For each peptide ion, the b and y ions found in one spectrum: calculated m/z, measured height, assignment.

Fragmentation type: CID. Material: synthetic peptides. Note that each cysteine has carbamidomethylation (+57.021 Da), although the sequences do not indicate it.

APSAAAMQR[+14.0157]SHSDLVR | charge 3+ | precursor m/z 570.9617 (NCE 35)
169.097	3	b2
256.129	4	b3
327.166	4	b4
387.271	5	y3
398.203	5	b5
449.732	1	b9^2
469.241	4	b6
492.273	5	y8^2
493.248	4	b10^2
502.298	4	y4
556.302	11	y9^2
561.777	24	b11^2
589.330	4	y5
621.822	10	y10^2
657.341	42	y11^2
662.807	6	b13^2
692.859	46	y12^2
719.349	13	b14^2
726.389	1	y6
728.340	37	b8
768.883	3	b15^2
771.894	100	y14^2
813.421	1	y7
820.420	6	y15^2

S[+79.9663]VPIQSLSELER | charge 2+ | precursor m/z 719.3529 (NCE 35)
304.162	2	y2
417.246	2	y3
546.288	2	y4
586.320	100	y10^2
633.320	6	y5
692.302	2	b6
746.404	2	y6
833.436	7	y7
961.495	5	y8
1074.579	1	y9
1171.632	5	y10

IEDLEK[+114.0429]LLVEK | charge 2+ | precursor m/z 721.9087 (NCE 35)
243.134	18	b2
276.155	33	y2
301.200	2	y5^2
358.161	54	b3
375.224	81	y3
422.269	3	y6^2
471.245	18	b4
478.258	11	b7^2
486.790	13	y7^2
488.308	91	y4
534.800	1	b8^2
543.332	32	y8^2
584.335	9	b9^2
600.288	97	b5
601.392	95	y5
648.856	5	b10^2
665.367	100	y10^2
842.425	28	b6
843.530	84	y6
955.509	78	b7
972.572	74	y7
1068.594	82	b8
1085.656	41	y8
1167.662	74	b9
1200.683	69	y9
1296.705	35	b10
1329.726	5	y10

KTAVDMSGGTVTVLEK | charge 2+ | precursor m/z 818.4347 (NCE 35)
276.155	6	y2
301.187	2	b3
389.239	22	y3
400.255	9	b4
452.261	2	y9^2
474.726	2	b10^2
488.308	10	y4
495.777	2	y10^2
515.282	27	b5
524.261	2	b11^2
561.297	1	y11^2
574.784	4	b12^2
589.356	20	y5
618.811	3	y12^2
624.319	3	b13^2
646.323	19	b6
668.345	4	y13^2
680.861	2	b14^2
688.424	100	y6
703.863	4	y14^2
733.355	23	b7
745.382	6	b15^2
754.387	12	y15^2
789.472	6	y7
790.376	14	b8
846.493	15	y8
847.398	8	b9
903.515	51	y9
948.445	6	b10
990.547	64	y10
1047.514	16	b11
1121.587	76	y11
1148.562	11	b12
1236.614	68	y12
1247.630	35	b13
1335.682	16	y13
1360.714	20	b14
1406.720	25	y14
1489.757	23	b15
1507.767	26	y15

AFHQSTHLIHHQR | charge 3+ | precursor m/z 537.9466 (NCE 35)
175.119	6	y1
219.113	3	b2
220.622	6	y3^2
289.151	24	y4^2
303.178	12	y2
345.693	9	y5^2
356.172	24	b3
402.235	15	y6^2
405.188	21	b7^2
440.236	35	y3
461.730	35	b8^2
470.765	12	y7^2
484.230	24	b4
518.272	59	b9^2
521.289	21	y8^2
564.805	53	y9^2
571.262	9	b5
577.295	47	y4
586.802	18	b10^2
628.834	71	y10^2
655.331	3	b11^2
690.379	26	y5
697.363	100	y11^2
803.464	6	y6
809.369	6	b7
1035.537	9	b9

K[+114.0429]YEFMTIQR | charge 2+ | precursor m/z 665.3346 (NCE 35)
303.178	12	y2
406.208	26	b2
407.184	4	b5^2
416.262	14	y3
517.309	44	y4
535.251	34	b3
648.350	45	y5
682.320	12	b4
795.418	70	y6
813.360	19	b5
914.408	8	b6
924.461	100	y7
1027.492	10	b7
1087.524	13	y8
1155.550	7	b8

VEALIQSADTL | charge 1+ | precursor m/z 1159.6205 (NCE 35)
413.239	4	b4
506.246	4	y5
526.324	10	b5
634.304	19	y6
654.382	25	b6
741.414	18	b7
747.388	12	y7
812.451	33	b8
860.472	6	y8
927.478	58	b9
931.509	10	y9
1028.526	100	b10
1060.552	3	y10

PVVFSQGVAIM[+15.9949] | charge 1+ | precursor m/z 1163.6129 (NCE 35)
443.265	3	b4
506.264	2	y5
530.297	4	b5
634.323	4	y6
658.356	13	b6
715.377	7	b7
721.355	6	y7
814.446	28	b8
868.423	13	y8
885.483	56	b9
967.492	4	y9
998.567	100	b10

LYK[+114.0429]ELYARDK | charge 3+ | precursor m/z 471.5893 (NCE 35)
147.113	3	y1
245.143	2	y4^2
277.155	9	b2
324.671	1	b4^2
326.674	14	y5^2
381.213	1	b5^2
383.216	28	y6^2
418.241	3	y3
447.738	15	y7^2
462.745	9	b6^2
489.278	16	y4
519.293	6	b3
568.807	100	y8^2
576.314	3	b8^2
633.828	30	b9^2
648.335	9	b4
650.338	87	y9^2
652.341	15	y5
761.419	5	b5
765.425	3	y6
894.468	1	y7

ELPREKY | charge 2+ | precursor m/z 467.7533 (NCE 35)
182.081	17	y1
243.134	15	b2
310.176	8	y2
346.690	61	y5^2
377.216	20	b6^2
403.232	29	y6^2
439.219	4	y3
496.288	1	b4
595.320	3	y4
625.330	7	b5
692.373	100	y5
753.425	21	b6

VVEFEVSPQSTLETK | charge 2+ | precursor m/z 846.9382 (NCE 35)
248.160	2	y2
328.187	3	b3
377.203	4	y3
475.255	5	b4
490.287	4	y4
591.335	3	y5
604.298	22	b5
678.367	8	y6
683.348	4	y12^2
703.366	41	b6
747.870	11	y13^2
790.398	18	b7
797.404	1	y14^2
903.478	59	y8
990.510	100	y9
1015.509	5	b9
1089.579	34	y10
1102.542	3	b10
1203.589	3	b11
1218.621	17	y11
1316.673	7	b12
1365.690	11	y12
1445.716	9	b13
1494.732	3	y13
1546.764	4	b14